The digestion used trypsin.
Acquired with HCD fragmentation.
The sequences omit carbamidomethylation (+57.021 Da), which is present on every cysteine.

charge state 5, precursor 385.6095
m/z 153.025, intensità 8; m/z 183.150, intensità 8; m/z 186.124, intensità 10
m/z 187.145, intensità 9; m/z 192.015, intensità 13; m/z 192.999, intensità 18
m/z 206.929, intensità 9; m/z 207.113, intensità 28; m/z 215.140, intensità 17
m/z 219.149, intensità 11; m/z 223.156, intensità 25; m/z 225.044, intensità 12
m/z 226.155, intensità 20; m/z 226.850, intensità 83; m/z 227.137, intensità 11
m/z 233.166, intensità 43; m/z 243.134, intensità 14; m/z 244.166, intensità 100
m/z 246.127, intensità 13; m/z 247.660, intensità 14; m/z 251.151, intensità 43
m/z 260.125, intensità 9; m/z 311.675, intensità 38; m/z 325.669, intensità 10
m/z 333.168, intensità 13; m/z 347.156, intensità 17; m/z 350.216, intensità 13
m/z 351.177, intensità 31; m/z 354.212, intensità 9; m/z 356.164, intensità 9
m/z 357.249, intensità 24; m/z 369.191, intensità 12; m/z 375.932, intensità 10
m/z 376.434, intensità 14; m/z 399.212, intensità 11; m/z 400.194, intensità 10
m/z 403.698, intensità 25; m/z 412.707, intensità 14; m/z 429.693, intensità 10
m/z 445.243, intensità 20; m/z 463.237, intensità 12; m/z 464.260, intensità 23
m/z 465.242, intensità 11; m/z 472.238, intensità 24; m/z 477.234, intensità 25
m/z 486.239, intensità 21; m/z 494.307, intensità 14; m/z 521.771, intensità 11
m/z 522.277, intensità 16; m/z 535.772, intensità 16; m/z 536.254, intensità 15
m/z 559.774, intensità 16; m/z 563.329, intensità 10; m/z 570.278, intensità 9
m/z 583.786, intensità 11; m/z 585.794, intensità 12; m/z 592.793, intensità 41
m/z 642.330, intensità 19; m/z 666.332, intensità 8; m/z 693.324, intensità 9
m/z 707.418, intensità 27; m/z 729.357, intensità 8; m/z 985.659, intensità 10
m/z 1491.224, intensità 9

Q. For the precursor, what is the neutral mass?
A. The m/z less the proton mass (1.00728), all multiplied by 5, is 1923.011 Da.

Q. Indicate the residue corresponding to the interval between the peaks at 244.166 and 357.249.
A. Measured gap 113.083 versus residue mass 113.084: a match to leucine or isoleucine (L/I).

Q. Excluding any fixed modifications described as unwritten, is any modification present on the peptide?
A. No.

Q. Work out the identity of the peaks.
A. 244.166 is y2 +PK | 357.249 is y3 +L | 494.307 is y4 +H | 247.660 is y4(2+) | 707.418 is y6 +NV | 354.212 is y6(2+) | 399.212 is b6(2+) | 486.239 is b8(2+) +SS | 559.774 is b9(2+) +F | 666.332 is b11(2+) +VN | 226.155 is y2-H2O | 227.137 is y2-NH3 | 642.330 is b5-H2O | 477.234 is b8-H2O(2+) | 233.166 is a2 | 350.216 is VHL internal | 351.177 is NVH internal | 400.194 is ENR internal | 464.260 is NVHL internal

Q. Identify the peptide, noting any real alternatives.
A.
- FLENRHSSFVNVHLPK	firm, 99%